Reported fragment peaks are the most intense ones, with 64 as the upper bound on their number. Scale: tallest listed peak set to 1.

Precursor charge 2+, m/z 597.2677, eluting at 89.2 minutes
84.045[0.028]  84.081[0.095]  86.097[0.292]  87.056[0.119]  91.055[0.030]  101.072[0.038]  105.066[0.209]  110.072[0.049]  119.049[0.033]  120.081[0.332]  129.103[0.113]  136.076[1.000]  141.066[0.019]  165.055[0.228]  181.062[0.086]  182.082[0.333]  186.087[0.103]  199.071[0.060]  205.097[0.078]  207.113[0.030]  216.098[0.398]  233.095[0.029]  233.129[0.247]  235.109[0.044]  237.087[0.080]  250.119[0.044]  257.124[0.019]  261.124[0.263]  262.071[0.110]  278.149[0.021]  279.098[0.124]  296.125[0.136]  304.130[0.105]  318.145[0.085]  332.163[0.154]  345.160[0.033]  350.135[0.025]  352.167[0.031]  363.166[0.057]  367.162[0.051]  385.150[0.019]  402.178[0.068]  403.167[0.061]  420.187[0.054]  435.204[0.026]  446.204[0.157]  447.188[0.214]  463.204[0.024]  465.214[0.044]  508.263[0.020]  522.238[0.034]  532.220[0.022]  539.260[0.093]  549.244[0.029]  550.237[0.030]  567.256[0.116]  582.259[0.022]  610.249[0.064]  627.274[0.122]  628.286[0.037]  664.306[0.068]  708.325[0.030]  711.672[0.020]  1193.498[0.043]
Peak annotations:
* 182.08 = y1 +Y
* 296.13 = y2 +N
* 367.16 = y3 +A
* 627.27 = y5 +PY
* 216.10 = b2 +SQ
* 363.17 = b3 +F
* 420.19 = b4 +G
* 567.26 = b5 +F
* 664.31 = b6 +P
* 279.10 = y2-NH3
* 350.14 = y3-NH3
* 610.25 = y5-NH3
* 199.07 = b2-NH3
* 345.16 = b3-H2O
* 402.18 = b4-H2O
* 403.17 = b4-NH3
* 549.24 = b5-H2O
* 550.24 = b5-NH3
* 539.26 = a5
* 186.09 = AN internal
* 205.10 = FG internal
* 207.11 = YA-CO internal
* 233.13 = PY-CO internal
* 235.11 = YA internal
* 261.12 = PY internal
* 332.16 = PYA internal
* 352.17 = FGF internal
* 446.20 = PYAN internal
* 465.21 = GFPY internal
* 84.05 = imm(Q-NH3)
* 87.06 = imm(N)
* 101.07 = imm(Q)
* 120.08 = imm(F)
* 136.08 = imm(Y)
Proposed peptide: SQFGFPYANY
Match confidence: very strong, 99%
Mods: none; Formula: C58H72N12O16; Calculated mass: 1192.5189 Da; Mass error: +1.6 ppm; Intensity explained: 68%; Bonds covered: 8 of 9; From protein: Exostosin-like 2 (EXTL2, Q9UBQ6); Order not fixed by the main ion series: S1-Q2

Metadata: The material is from Homo sapiens. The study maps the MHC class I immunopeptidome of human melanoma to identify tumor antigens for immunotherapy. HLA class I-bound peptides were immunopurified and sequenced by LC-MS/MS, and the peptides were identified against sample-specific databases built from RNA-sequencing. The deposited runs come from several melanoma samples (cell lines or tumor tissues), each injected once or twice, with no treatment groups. The sample: extract: MHC class I immunoprecipitated peptides. The spectra come from peptides that were not subjected to protease digestion. The peptides were measured on orbitrap.